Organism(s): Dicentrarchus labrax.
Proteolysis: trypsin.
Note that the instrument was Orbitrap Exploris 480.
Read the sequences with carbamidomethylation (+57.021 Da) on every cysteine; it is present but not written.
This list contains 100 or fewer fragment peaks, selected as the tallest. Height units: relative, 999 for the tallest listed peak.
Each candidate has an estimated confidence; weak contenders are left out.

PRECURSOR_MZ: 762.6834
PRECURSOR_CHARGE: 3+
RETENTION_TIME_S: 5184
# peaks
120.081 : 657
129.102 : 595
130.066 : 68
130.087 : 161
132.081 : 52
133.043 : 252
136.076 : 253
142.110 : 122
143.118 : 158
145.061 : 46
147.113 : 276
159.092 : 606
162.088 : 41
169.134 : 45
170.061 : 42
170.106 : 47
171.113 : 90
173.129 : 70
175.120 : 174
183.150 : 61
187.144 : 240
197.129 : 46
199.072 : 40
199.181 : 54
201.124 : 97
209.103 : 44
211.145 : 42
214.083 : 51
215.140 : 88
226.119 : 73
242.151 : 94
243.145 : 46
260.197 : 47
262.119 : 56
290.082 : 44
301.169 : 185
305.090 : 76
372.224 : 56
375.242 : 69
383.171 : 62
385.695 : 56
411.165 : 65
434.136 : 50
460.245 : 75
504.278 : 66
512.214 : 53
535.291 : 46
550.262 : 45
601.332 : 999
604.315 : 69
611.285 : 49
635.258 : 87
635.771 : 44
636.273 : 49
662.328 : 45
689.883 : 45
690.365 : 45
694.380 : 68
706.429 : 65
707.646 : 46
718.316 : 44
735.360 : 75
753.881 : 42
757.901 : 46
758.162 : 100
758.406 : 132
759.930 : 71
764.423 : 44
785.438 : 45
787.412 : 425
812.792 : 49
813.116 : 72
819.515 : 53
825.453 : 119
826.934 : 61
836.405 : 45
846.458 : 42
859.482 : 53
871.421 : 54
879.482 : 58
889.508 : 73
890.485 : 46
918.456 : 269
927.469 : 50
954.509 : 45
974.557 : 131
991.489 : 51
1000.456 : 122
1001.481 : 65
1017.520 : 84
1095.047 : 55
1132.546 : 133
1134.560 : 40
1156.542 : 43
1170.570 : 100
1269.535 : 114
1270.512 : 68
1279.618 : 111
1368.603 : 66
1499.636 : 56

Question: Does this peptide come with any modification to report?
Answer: Negative.

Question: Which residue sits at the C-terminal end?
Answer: R = arginine.

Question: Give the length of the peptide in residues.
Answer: Residues: 19.

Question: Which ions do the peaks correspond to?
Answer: 175.120 y1 +R | 375.242 y3 +SL | 504.278 y4 +E | 601.332 y5 +P | 301.169 y5++ | 787.412 y6 +W | 918.456 y7 +M | 1017.520 y8 +V | 1132.546 y9 +D | 1279.618 y10 +F | 991.489 y16++ | 145.061 b2 +SG | 305.090 b3 +C | 434.136 b4 +E | 1269.535 b11 | 635.258 b11++ | 1368.603 b12 +V | 1499.636 b13 +M | 385.695 y6-NH3++ | 173.129 int. SL-CO | 201.124 int. SL | 243.145 int. NK | 290.082 int. CE | 120.081 F immonium | 133.043 C(cam) immonium | 159.092 W immonium

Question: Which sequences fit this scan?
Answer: SGCESLMNKFDVMWPESLR [confident, 99%]

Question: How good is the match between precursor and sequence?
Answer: The mass error is +0.2 ppm, as the calculated m/z is 762.6832.